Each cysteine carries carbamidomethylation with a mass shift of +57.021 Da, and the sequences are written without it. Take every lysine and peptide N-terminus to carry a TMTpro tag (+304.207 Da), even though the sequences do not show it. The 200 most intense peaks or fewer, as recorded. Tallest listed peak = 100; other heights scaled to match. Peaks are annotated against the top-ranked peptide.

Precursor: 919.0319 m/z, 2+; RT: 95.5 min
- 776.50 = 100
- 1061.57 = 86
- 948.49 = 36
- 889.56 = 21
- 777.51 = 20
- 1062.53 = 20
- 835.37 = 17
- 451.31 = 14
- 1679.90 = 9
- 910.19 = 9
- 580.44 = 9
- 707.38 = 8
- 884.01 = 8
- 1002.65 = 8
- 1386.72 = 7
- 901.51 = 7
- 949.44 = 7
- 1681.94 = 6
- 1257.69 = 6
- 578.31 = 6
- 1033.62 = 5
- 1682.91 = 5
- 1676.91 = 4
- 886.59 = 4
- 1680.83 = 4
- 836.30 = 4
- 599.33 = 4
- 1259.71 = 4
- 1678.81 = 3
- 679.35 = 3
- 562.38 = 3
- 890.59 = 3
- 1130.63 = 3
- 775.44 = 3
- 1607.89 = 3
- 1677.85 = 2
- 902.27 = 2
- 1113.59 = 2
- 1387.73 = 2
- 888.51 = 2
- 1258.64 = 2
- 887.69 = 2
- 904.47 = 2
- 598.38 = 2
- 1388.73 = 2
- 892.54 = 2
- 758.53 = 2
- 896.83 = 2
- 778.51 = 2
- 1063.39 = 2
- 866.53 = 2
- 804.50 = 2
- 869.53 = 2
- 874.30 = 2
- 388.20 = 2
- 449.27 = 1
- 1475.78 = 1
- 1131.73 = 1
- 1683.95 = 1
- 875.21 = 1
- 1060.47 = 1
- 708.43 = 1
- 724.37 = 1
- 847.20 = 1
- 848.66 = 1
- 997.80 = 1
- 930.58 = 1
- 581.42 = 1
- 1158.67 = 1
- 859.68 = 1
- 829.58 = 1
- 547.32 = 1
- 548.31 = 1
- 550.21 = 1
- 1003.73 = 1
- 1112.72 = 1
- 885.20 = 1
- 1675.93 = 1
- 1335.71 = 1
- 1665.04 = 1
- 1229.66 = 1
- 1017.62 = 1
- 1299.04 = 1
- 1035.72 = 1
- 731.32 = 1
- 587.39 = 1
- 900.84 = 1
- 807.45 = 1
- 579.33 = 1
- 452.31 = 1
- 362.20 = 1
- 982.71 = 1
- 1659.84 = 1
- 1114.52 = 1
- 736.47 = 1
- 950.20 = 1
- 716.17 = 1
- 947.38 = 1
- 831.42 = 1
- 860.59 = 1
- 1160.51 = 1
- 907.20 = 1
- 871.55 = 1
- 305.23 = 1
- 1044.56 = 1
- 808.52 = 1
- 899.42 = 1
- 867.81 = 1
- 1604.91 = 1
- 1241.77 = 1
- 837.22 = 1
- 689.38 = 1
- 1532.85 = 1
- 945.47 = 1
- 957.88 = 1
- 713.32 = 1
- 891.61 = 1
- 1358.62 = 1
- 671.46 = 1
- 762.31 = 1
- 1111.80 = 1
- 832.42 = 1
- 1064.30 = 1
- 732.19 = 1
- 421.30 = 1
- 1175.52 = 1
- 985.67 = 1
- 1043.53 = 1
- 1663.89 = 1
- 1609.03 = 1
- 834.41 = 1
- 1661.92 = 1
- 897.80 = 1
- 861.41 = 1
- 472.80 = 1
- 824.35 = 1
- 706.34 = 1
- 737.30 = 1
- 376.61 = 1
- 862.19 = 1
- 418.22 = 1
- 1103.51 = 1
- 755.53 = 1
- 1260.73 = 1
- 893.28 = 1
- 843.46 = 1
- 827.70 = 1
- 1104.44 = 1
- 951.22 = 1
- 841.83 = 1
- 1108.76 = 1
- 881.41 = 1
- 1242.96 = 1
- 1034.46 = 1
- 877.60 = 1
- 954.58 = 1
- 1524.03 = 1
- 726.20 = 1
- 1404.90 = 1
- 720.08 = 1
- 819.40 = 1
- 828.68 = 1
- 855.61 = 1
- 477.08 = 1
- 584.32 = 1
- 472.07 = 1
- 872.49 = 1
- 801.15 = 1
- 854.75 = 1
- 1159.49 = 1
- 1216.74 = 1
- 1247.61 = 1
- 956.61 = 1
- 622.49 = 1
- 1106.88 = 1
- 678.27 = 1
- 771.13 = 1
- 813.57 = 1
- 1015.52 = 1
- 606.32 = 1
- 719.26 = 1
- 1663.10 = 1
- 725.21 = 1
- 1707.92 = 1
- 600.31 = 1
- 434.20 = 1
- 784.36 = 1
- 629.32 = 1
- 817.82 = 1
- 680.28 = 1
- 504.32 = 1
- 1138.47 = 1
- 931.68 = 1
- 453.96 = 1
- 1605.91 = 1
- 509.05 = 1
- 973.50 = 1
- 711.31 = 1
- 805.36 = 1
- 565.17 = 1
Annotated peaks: y4 = 776.50; b7 = 1061.57; b6 = 948.49; y5 = 889.56; y4+i = 777.51; b7+i = 1062.53; b5 = 835.37; y1 = 451.31; prec-H2O^2 = 910.19; y2 = 580.44; b4 = 707.38; y6 = 1002.65; b10 = 1386.72; b6+i = 949.44; b9 = 1257.69; b3 = 578.31; a7 = 1033.62; b5+i = 836.30; y8 = 1259.71; y2-H2O = 562.38; y5+i = 890.59; y7-NH3 = 1113.59; b10+i = 1387.73; b9+i = 1258.64; b4+i = 708.43; y2+i = 581.42; y6+i = 1003.73; b3+i = 579.33; y1+i = 452.31; y7-NH3+i = 1114.52; y8+i = 1260.73
Top hit: GSEEQLLPVEK (firm, 99%)
Molecular formula: C69[13C]14H139N15[15N]4O26 | Theoretical neutral mass: 1836.0490 Da | Precursor mass error: +0.1 ppm | Matched intensity: 67% | Cleavages seen: 7 of 10 | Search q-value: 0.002 | Protein match: U5 small nuclear ribonucleoprotein 200 kDa helicase (SNRNP200, O75643) | Location: 456-466 | Protein's organism: Homo sapiens | Measured neutral mass: 1836.049 Da | Cleavage: one end was not made by the enzyme | Order not fixed by the main ion series: G1-E3, P8-V9

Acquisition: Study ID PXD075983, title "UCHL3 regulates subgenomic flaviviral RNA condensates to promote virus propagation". This sample is of Homo sapiens origin. The sample: strain: HEK293; material: streptavidin pulldown of cell lysate; extract: biotinylated proteins (BASU proximity labelling, streptavidin enrichment); mixed conditions: ZIKV sfRNA-BoxB or control RNA motif, Zika virus or mock infection. Digestion was done with trypsin. For these measurements the instrument was Q Exactive HF and fragmentation was done by CID. Expect fragment mass errors of up to 0.5 m/z.